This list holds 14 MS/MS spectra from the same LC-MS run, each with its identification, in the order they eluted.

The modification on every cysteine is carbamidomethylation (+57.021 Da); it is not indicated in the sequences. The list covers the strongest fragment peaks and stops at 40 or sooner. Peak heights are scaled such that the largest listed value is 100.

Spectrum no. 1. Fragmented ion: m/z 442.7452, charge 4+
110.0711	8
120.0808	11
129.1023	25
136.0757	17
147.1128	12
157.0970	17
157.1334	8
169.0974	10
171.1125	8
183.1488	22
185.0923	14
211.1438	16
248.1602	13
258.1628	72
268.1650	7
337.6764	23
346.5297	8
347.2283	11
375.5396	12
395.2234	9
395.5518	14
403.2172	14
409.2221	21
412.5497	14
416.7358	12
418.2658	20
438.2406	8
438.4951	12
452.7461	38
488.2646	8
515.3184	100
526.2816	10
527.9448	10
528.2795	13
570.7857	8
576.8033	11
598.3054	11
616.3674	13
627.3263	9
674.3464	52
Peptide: SPTSSGSHKAVLTPAVTK [high]
Molecular formula: C76H130N22O26
Error: -0.5 ppm
Peak annotations: 147.1128 y1, 248.1602 y2, 347.2283 y3, 418.2658 y4, 515.3184 y5, 258.1628 y5++, 616.3674 y6, 185.0923 b2, 576.8033 b12++, 627.3263 b13++, 129.1023 y1-H2O, 157.0970 a2, 438.2406 precursor-H2O++++, 169.0974 internal PA, 171.1125 internal AV, 268.1650 internal PAV, 110.0711 imm(H), 438.4951 precursor-H2O++++ 13C

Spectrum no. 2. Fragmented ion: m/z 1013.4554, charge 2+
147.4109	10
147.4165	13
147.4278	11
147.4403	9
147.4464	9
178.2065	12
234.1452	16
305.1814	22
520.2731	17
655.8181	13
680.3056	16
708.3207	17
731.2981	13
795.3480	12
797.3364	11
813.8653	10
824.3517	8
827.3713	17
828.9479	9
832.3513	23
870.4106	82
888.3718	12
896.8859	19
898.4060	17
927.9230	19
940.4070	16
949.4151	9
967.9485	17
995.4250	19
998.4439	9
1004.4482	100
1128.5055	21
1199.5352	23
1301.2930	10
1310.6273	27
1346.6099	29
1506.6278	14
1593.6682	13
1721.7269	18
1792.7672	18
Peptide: GNDLNSDRQQAFCSQASK [very high]
Molecular formula: C80H128N28O32S
Error: -0.4 ppm
Peak annotations: 234.1452 y2, 305.1814 y3, 520.2731 y5, 680.3056 y6, 827.3713 y7, 898.4060 y8, 1310.6273 y11, 655.8181 y11++, 813.8653 y14++, 870.4106 y15++, 927.9230 y16++, 1128.5055 b10, 1199.5352 b11, 1346.6099 b12, 1506.6278 b13, 1593.6682 b14, 797.3364 b14++, 1721.7269 b15, 1792.7672 b16, 896.8859 b16++, 940.4070 b17++, 888.3718 b16-NH3++, 1004.4482 precursor-H2O++

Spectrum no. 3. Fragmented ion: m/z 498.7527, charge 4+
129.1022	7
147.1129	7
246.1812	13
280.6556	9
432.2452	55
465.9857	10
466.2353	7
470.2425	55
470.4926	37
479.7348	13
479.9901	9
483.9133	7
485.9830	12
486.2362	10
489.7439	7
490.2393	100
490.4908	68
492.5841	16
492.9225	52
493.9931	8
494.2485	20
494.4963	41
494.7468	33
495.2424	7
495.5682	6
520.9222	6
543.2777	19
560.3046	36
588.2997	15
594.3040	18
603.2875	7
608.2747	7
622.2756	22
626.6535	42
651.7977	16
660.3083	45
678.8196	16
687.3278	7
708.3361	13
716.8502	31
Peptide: NPENEQHRLGSGLQGEVK [high]
Molecular formula: C82H134N28O30
Error: -0.2 ppm
Peak annotations: 147.1129 y1, 246.1812 y2, 432.2452 y4, 560.3046 y5, 280.6556 y5++, 594.3040 y16+++, 626.6535 y17+++, 470.2425 y17++++, 660.3083 b12++, 716.8502 b13++, 520.9222 b14+++, 129.1022 y1-H2O, 543.2777 y5-NH3, 651.7977 b12-NH3++, 708.3361 b13-NH3++, 494.2485 precursor-H2O++++, 494.4963 precursor-NH3++++, 470.4926 y17++++ 13C, 494.7468 precursor-NH3++++ 13C

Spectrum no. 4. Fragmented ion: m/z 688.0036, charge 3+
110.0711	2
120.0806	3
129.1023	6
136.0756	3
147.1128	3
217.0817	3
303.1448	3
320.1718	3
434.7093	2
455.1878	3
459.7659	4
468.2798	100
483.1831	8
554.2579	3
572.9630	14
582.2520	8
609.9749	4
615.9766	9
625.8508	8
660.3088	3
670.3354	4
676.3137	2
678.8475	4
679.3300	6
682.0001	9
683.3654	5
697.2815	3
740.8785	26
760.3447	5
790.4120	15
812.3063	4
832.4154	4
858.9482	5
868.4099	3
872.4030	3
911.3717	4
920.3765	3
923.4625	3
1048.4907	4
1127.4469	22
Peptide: SEEHVDDVTDPSIHLRGR [high]
Molecular formula: C85H136N28O32
Error: +0.7 ppm
Peak annotations: 468.2798 y8++, 625.8508 y11++, 683.3654 y12++, 740.8785 y13++, 790.4120 y14++, 858.9482 y15++, 572.9630 y15+++, 923.4625 y16++, 615.9766 y16+++, 217.0817 b2, 483.1831 b4, 582.2520 b5, 697.2815 b6, 812.3063 b7, 911.3717 b8, 1127.4469 b10, 459.7659 y8-NH3++, 455.1878 a4, 554.2579 a5, 682.0001 precursor-H2O+++, 110.0711 imm(H)

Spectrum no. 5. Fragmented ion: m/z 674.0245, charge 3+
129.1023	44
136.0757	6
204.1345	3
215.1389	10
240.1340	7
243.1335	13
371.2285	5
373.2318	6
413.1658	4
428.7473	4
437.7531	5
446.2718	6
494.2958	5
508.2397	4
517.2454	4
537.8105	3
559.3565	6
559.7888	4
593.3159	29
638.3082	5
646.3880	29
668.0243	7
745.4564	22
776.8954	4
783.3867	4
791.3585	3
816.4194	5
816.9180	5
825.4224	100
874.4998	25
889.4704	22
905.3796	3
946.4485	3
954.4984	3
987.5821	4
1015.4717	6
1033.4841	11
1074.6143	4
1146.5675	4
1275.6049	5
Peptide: LEKPGEEYSIEVSLNKGK [very high]
Molecular formula: C89H146N22O31
Error: -0.4 ppm
Peak annotations: 204.1345 y2, 446.2718 y4, 559.3565 y5, 646.3880 y6, 745.4564 y7, 373.2318 y7++, 874.4998 y8, 437.7531 y8++, 987.5821 y9, 494.2958 y9++, 1074.6143 y10, 537.8105 y10++, 776.8954 y14++, 825.4224 y15++, 889.4704 y16++, 593.3159 y16+++, 243.1335 b2, 371.2285 b3, 783.3867 b7, 946.4485 b8, 1033.4841 b9, 517.2454 b9++, 1146.5675 b10, 1275.6049 b11, 638.3082 b11++, 129.1023 y1-H2O, 428.7473 y8-H2O++, 816.4194 y15-H2O++, 1015.4717 b9-H2O, 508.2397 b9-H2O++, 215.1389 a2, 668.0243 precursor-H2O+++, 413.1658 internal PGEE, 136.0757 imm(Y), 816.9180 y15-H2O++ 13C

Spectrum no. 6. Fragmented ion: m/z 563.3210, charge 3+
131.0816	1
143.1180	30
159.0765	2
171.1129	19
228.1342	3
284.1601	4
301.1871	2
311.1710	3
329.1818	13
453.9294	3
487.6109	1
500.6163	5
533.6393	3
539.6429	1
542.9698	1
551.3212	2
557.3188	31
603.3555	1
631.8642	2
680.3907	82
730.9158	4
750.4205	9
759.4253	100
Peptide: AVGTPGPGPRLSPLGPSK [high]
Molecular formula: C75H126N22O22
Error: -0.3 ppm
Peak annotations: 603.3555 y12++, 631.8642 y13++, 680.3907 y14++, 730.9158 y15++, 487.6109 y15+++, 759.4253 y16++, 539.6429 y17+++, 171.1129 b2, 228.1342 b3, 329.1818 b4, 750.4205 y16-H2O++, 311.1710 b4-H2O, 143.1180 a2, 301.1871 a4, 557.3188 precursor-H2O+++, 131.0816 internal GT-CO, 159.0765 internal GT

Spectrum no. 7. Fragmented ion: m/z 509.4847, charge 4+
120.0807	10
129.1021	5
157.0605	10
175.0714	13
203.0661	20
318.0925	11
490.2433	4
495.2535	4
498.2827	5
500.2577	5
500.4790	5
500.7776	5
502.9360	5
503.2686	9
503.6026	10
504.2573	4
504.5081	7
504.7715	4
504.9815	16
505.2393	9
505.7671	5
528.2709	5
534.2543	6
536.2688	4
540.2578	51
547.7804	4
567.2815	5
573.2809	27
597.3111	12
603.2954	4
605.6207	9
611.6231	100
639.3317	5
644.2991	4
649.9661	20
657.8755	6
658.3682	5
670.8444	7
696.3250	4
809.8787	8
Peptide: SDDVGGLWKFSDHTEEGR [high]
Molecular formula: C87H127N25O32
Error: +0.9 ppm
Peak annotations: 696.3250 y11++, 809.8787 y14++, 540.2578 y14+++, 573.2809 y15+++, 611.6231 y16+++, 649.9661 y17+++, 203.0661 b2, 318.0925 b3, 175.0714 a2, 504.9815 precursor-H2O++++, 120.0807 imm(F)

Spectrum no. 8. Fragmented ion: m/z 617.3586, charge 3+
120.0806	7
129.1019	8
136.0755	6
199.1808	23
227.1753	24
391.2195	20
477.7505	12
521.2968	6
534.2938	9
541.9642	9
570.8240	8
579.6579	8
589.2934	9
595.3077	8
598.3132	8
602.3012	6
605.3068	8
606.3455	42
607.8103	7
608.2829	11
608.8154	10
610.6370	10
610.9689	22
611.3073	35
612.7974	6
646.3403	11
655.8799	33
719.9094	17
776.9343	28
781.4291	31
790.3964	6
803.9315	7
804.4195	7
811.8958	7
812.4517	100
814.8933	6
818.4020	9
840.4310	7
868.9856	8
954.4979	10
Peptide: LLANQVAVSLSRPAPASR [high]
Molecular formula: C80H140N26O24
Error: +0.3 ppm
Peak annotations: 521.2968 y10++, 570.8240 y11++, 606.3455 y12++, 655.8799 y13++, 719.9094 y14++, 776.9343 y15++, 812.4517 y16++, 868.9856 y17++, 227.1753 b2, 803.9315 y16-NH3++, 199.1808 a2

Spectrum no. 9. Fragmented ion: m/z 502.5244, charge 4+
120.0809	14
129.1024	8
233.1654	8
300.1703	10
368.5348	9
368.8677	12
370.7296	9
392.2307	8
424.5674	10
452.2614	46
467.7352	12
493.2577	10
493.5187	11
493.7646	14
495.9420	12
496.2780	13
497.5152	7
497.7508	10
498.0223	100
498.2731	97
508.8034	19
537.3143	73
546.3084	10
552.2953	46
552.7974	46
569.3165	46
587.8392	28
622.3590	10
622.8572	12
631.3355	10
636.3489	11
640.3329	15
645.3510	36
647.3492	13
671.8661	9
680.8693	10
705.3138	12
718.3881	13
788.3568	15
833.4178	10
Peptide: FRELTADTGLYLAARPGR [high]
Molecular formula: C89H143N27O26
Error: -0.6 ppm
Peak annotations: 370.7296 y7++, 452.2614 y8++, 508.8034 y9++, 537.3143 y10++, 587.8392 y11++, 392.2307 y11+++, 645.3510 y12++, 680.8693 y13++, 546.3084 b4, 647.3492 b5, 718.3881 b6, 833.4178 b7, 467.7352 b8++, 636.3489 y12-H2O++, 671.8661 y13-H2O++, 498.0223 precursor-H2O++++, 498.2731 precursor-NH3++++, 120.0809 imm(F)

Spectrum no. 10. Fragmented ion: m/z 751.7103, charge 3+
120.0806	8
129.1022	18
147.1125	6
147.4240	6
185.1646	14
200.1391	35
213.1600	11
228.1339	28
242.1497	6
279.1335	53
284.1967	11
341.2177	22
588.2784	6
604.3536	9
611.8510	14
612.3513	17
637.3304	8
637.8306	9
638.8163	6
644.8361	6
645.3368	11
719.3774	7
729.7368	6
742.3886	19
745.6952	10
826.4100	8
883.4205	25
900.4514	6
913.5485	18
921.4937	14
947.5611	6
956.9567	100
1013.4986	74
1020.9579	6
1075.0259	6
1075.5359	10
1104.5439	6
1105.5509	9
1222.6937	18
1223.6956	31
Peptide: NLIFDDEDLEKPYFPNRK [high]
Molecular formula: C103H153N25O32
Error: -1.0 ppm
Peak annotations: 147.1125 y1, 921.4937 y7, 883.4205 y14++, 956.9567 y15++, 1013.4986 y16++, 228.1339 b2, 341.2177 b3, 129.1022 y1-H2O, 200.1391 a2, 120.0806 imm(F)

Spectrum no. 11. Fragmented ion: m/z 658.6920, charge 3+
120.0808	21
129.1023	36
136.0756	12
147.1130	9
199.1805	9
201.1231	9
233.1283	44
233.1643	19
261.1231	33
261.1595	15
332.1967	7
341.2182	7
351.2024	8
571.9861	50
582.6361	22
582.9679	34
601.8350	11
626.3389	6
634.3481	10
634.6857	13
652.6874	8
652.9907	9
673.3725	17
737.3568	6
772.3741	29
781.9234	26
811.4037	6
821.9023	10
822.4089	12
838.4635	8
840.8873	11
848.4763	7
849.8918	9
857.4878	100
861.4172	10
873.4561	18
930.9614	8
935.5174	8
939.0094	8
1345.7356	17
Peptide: PYPASIPELASTEMIKVK [high]
Molecular formula: C90H148N20O27S
Error: -0.1 ppm
Peak annotations: 147.1130 y1, 935.5174 y8, 1345.7356 y12, 673.3725 y12++, 857.4878 y16++, 571.9861 y16+++, 939.0094 y17++, 626.3389 y17+++, 261.1231 b2, 129.1023 y1-H2O, 233.1283 a2, 652.6874 precursor-H2O+++, 136.0756 imm(Y)

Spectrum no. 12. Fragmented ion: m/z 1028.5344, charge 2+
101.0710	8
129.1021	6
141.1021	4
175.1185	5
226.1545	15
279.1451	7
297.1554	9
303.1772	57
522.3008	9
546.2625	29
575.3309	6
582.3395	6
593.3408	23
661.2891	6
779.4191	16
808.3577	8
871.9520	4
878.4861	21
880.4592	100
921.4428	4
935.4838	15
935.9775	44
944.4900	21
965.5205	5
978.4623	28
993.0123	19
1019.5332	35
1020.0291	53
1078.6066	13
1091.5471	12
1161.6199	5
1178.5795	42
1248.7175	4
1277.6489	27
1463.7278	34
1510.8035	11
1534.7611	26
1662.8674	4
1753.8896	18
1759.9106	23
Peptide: APQPKAWVSLGLFDQDQR [very high]
Molecular formula: C93H142N26O27
Error: +0.2 ppm
Peak annotations: 175.1185 y1, 303.1772 y2, 546.2625 y4, 661.2891 y5, 808.3577 y6, 921.4428 y7, 978.4623 y8, 1091.5471 y9, 1178.5795 y10, 1277.6489 y11, 1463.7278 y12, 1534.7611 y13, 1662.8674 y14, 1759.9106 y15, 880.4592 y15++, 944.4900 y16++, 993.0123 y17++, 297.1554 b3, 522.3008 b5, 593.3408 b6, 779.4191 b7, 878.4861 b8, 965.5205 b9, 1078.6066 b10, 1248.7175 b12, 1510.8035 b14, 1753.8896 b16, 871.9520 y15-NH3++, 935.4838 y16-H2O++, 935.9775 y16-NH3++, 279.1451 b3-H2O, 575.3309 b6-H2O, 141.1021 a2, 1019.5332 precursor-H2O++, 1020.0291 precursor-NH3++, 226.1545 internal PK, 582.3395 internal PKAWV, 101.0710 imm(Q)

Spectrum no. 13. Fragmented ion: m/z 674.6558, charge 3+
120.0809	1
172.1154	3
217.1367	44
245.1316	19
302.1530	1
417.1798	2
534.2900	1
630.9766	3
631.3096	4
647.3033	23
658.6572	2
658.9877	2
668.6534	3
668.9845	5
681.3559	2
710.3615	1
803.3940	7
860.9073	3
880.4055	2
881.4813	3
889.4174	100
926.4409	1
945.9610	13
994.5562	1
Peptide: MIGDGEDYFLSLFGDSKK [very high]
Molecular formula: C91H136N20O30S
Error: +0.2 ppm
Peak annotations: 534.2900 y5, 681.3559 y6, 994.5562 y9, 710.3615 y12++, 803.3940 y14++, 860.9073 y15++, 889.4174 y16++, 945.9610 y17++, 630.9766 y17+++, 245.1316 b2, 302.1530 b3, 417.1798 b4, 880.4055 y16-H2O++, 217.1367 a2, 668.6534 precursor-H2O+++, 668.9845 precursor-NH3+++, 120.0809 imm(F), 631.3096 y17+++ 13C

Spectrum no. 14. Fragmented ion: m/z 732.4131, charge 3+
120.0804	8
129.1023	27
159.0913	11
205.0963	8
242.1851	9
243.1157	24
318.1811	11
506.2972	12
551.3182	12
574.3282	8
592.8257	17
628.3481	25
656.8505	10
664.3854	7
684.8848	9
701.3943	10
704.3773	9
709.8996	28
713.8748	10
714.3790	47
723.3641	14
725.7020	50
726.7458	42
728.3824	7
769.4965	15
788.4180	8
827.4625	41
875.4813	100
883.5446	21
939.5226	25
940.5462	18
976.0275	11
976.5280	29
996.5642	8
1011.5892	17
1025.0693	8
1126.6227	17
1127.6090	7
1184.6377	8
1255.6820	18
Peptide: GFLKPLINWDAILYFKEK [very high]
Molecular formula: C109H163N23O25
Error: -0.7 ppm
Peak annotations: 551.3182 y4, 714.3790 y5, 827.4625 y6, 940.5462 y7, 1011.5892 y8, 506.2972 y8++, 1126.6227 y9, 656.8505 y10++, 713.8748 y11++, 875.4813 y14++, 939.5226 y15++, 664.3854 y16+++, 205.0963 b2, 318.1811 b3, 769.4965 b7, 883.5446 b8, 1184.6377 b10, 592.8257 b10++, 1255.6820 b11, 628.3481 b11++, 684.8848 b12++, 1025.0693 b17++, 129.1023 y1-H2O, 726.7458 precursor-NH3+++, 242.1851 internal LK, 120.0804 imm(F), 159.0913 imm(W)

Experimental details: The sample: run type: standard. Fragmentation by HCD. These are synthetic peptides, not a digest.